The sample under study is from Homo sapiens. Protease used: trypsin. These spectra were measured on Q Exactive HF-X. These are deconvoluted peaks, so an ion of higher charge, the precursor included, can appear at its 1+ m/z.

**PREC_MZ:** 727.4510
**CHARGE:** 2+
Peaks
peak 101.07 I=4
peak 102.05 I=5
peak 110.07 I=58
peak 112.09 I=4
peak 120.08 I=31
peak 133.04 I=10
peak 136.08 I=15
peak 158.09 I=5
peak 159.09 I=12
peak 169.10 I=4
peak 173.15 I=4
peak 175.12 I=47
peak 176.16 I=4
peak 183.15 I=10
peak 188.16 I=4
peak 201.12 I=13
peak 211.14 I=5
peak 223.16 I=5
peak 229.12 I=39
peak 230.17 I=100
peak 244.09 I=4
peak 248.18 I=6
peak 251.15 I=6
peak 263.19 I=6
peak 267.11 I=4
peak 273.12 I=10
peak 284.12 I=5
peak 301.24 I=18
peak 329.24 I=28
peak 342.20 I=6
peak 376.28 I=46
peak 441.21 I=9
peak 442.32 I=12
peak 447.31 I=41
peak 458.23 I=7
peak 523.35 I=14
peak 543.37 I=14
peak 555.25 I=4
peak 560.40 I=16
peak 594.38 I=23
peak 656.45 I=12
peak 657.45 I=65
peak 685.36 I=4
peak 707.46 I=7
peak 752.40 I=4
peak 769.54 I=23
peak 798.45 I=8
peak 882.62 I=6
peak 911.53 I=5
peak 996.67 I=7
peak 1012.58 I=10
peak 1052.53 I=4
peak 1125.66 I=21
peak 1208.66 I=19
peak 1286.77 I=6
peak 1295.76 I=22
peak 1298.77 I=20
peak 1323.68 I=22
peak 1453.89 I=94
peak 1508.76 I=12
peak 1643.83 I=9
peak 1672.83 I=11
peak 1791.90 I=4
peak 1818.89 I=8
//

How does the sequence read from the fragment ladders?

The neutral mass of the precursor (m/z 727.4510, 2+) is 1452.887 Da.

The y series goes from the C-terminus, and its starting value is water plus a proton (19.018):
y1 175.12: +156.10 = R
y(n) 458.23: +283.11 = a stretch that the mass alone does not identify
y(n) 685.36: +227.13 = maybe A + R, or L/I + N, or Q + V; order not shown
y(n) 798.45: +113.09 = L/I
y(n) 911.53: +113.08 = L/I
y(n) 1012.58: +101.05 = T
y(n) 1125.66: +113.08 = L/I
Taking the last y ion from MH+ leaves 328.23 = V with the terminal +229.16

b-ion series, N-terminus onward, starting at 1.007 (a proton):
b1 329.24: +328.23 = V with the terminal +229.16
b2 442.32: +113.08 = L/I
b3 543.37: +101.05 = T
b4 656.45: +113.08 = L/I
b5 769.54: +113.09 = L/I
b6 882.62: +113.08 = L/I
b7 996.67: +114.05 = N

From these steps alone: [+229.1629]-VLTLLLN[gap 283.11]R. L stands for leucine or isoleucine, which have the same mass.

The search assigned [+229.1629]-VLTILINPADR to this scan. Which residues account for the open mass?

The gap of 283.11 is PAD, calculated 283.117.
Total: 1452.887 Da calculated, 1452.887 Da from the precursor.

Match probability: 99%
Assignments:
175.12,y1
458.23,y4
685.36,y6
798.45,y7
911.53,y8
1012.58,y9
1125.66,y10
329.24,b1
442.32,b2
543.37,b3
656.45,b4
769.54,b5
882.62,b6
996.67,b7
158.09,y1-NH3
273.12,y2-NH3
441.21,y4-NH3
555.25,y5-NH3
301.24,a1
1453.89,precursor
284.12,int(PAD)
112.09,immonium R-NH3
230.17,tag ion